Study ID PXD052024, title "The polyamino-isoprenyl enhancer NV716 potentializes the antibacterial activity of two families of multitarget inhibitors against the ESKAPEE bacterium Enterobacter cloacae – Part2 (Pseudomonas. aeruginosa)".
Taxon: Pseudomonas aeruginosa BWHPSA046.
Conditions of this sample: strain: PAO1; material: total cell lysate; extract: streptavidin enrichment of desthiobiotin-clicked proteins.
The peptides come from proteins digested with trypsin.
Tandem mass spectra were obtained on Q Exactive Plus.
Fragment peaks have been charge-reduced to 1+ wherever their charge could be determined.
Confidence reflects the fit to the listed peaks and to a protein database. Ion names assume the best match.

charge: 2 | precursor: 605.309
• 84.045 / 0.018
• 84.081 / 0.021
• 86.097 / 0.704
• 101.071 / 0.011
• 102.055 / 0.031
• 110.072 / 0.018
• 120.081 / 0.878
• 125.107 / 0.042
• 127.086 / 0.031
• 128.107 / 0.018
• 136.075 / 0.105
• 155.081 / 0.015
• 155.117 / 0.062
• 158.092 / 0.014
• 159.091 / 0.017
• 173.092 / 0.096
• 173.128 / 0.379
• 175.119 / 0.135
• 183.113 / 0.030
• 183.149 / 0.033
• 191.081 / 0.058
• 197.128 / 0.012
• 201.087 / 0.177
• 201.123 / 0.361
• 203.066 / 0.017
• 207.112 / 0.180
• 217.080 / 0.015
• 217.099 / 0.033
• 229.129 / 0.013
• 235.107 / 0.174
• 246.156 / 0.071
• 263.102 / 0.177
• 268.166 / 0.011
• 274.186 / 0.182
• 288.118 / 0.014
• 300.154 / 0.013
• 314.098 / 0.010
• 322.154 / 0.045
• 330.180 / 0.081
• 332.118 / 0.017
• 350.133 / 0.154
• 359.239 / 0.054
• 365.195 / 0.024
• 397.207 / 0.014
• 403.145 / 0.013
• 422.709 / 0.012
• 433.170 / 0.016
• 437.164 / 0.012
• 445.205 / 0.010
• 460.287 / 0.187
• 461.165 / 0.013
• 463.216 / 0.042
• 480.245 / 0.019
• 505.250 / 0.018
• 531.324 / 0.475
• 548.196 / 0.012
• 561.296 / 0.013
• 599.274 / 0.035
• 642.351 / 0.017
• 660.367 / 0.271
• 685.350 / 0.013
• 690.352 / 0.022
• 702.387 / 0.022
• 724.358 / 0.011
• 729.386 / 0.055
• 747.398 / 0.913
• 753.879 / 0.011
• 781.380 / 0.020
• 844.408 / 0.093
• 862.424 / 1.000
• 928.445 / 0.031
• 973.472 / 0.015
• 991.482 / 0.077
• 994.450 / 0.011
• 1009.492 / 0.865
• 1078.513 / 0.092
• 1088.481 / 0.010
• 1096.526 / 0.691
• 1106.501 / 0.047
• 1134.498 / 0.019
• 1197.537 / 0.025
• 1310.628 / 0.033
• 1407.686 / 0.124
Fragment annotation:
175.12,y1
246.16,y2
359.24,y3
460.29,y4
531.32,y5
660.37,y6
747.40,y7
862.42,y8
1009.49,y9
505.25,y9^2
1096.53,y10
201.12,b2
463.22,b4
158.09,y1-17
229.13,y2-17
642.35,y6-18
729.39,y7-18
365.20,y7-18^2
844.41,y8-18
422.71,y8-18^2
991.48,y9-18
1078.51,y10-18
183.11,b2-18
330.18,b3-18
445.21,b4-18
173.13,a2
155.08,internal AT-18
173.09,internal AT
201.09,internal EA
203.07,internal DS
207.11,internal SF-28
217.08,internal SE
235.11,internal SF
263.10,internal FD
288.12,internal SEA
350.13,internal SFD
403.15,internal DSEA
437.16,internal SFDS
84.05,immonium E-18
86.10,immonium L/I
102.06,immonium E
120.08,immonium F
Possible identities:
1. LSFDSEATLAR (prob. 99%)
PTMs: none | Elemental formula: C52H84N14O19 | Matched intensity: 87% | Bonds covered: 10 of 10 | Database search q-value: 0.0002 | Organism: Pseudomonas aeruginosa | Precursor neutral mass: 1208.603 Da | Residues whose order the peaks leave open: none